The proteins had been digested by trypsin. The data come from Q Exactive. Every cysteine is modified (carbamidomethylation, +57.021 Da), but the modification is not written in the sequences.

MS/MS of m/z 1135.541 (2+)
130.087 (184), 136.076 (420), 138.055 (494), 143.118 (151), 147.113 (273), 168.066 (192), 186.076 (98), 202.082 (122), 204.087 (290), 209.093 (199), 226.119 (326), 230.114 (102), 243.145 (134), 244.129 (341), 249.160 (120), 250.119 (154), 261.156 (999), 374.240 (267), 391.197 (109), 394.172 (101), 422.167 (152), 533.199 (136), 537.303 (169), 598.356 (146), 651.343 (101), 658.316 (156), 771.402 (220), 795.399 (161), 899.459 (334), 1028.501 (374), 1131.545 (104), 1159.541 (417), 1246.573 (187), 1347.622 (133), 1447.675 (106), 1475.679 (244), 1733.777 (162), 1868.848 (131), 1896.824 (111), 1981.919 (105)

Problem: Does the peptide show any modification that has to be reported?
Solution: No, none.

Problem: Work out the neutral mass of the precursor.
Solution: That works out to 2269.067 Da: (m/z − 1.00728) × 2.

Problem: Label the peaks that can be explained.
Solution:
y1	147.11
y2	261.16
y3	374.24
y4	537.30
y5	651.34
y7	795.40
b6	658.32
b7	771.40
b8	899.46
b9	1028.50
b10	1159.54
b11	1246.57
b12	1347.62
b13	1475.68
b16	1733.78
b17	1896.82
y1-17	130.09
y2-18	243.15
y2-17	244.13
a2	143.12
a10	1131.55
a17	1868.85
internal SN	202.08
internal TQ	230.11
internal NYI	391.20
internal GSNY	422.17
immonium Y	136.08

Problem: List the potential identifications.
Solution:
- AVSDRELQEMSTQGSNYINK (prob. 99%)

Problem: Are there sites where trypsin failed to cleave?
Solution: 1, on the C-terminal side of R5.

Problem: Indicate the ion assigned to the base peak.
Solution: m/z 261.156 is due to y2, that is, the last 2 residues (NK), charge 1+.

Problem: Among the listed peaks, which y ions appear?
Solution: y1, y2, y3, y4, y5 and y7.

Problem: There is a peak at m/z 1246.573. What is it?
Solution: That's b11 at m/z 1246.573, in other words the first 11 residues (AVSDRELQEMS), charge 1+.